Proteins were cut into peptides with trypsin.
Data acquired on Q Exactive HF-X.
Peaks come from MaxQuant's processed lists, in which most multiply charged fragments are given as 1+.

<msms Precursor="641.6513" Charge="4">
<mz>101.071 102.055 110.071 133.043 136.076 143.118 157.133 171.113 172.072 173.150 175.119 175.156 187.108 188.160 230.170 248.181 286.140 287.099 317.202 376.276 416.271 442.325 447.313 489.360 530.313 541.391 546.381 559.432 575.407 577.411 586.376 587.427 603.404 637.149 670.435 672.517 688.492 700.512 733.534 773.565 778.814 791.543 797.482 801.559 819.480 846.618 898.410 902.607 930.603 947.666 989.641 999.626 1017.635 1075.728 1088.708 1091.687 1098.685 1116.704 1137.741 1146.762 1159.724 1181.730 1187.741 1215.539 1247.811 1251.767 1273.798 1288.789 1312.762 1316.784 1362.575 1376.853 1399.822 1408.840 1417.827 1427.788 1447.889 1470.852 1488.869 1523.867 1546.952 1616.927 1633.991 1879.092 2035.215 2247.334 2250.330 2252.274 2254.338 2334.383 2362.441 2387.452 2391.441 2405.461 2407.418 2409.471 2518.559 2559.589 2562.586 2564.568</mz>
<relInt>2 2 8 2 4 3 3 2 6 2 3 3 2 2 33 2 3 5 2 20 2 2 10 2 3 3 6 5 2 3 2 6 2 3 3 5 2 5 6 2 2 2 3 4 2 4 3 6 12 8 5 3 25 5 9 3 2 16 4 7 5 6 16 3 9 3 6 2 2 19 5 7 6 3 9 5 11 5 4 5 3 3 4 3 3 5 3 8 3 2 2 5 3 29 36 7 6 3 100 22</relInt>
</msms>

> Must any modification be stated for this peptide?
Yes. Present: a TMT 6/10/11-plex tag on the N-terminus, a TMT 6/10/11-plex tag on K1, a TMT 6/10/11-plex tag on K14 and a TMT 6/10/11-plex tag on K15.

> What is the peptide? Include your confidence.
- (+229.16)-K(+229.16)ITESVAETAQTIK(+229.16)K(+229.16) 99%

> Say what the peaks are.
| m/z | ion |
|---|---|
| 230.170 | cleaved tag |
| 1017.635 | b5 |
| 376.276 | y1 |
| 1316.784 | b8 |
| 1116.704 | b6 |
| 1187.741 | b7 |
| 930.603 | b4 |
| 1447.889 | y9 |
| 1417.827 | b9 |
| 1088.708 | a6 |
| 1247.811 | y7 |
| 947.666 | y4 |
| 1376.853 | y8 |
| 1146.762 | y6 |
| 1399.822 | b9-H2O |
| 587.427 | b1 |
| 733.534 | y2 |
| 902.607 | a4 |
| 672.517 | a2 |
| 1075.728 | y5 |
| 989.641 | a5 |
| 559.432 | a1 |
| 700.512 | b2 |
| 1470.852 | b10-H2O |
| 1488.869 | b10 |
| 801.559 | b3 |
| 846.618 | y3 |
| 1633.991 | y11 |
| 637.149 | p-H2O⁴⁺ |
| 999.626 | b5-H2O |
| 1546.952 | y10 |
| 1616.927 | b11 |
| 1098.685 | b6-H2O |
| 1288.789 | a8 |
| 102.055 | Imm-E |
| 101.071 | Imm-Q |
| 773.565 | a3 |

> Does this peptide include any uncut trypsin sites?
2; cleavage was missed after K1 and K14.

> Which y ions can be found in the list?
y1, y2, y3, y4, y5, y6, y7, y8, y9, y10 and y11.

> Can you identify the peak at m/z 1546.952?
m/z 1546.952 is identified as y10, representing the last 10 residues (VAETAQTIKK), charge 1+.

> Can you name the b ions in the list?
b1, b2, b3, b4, b5, b6, b7, b8, b9, b10 and b11.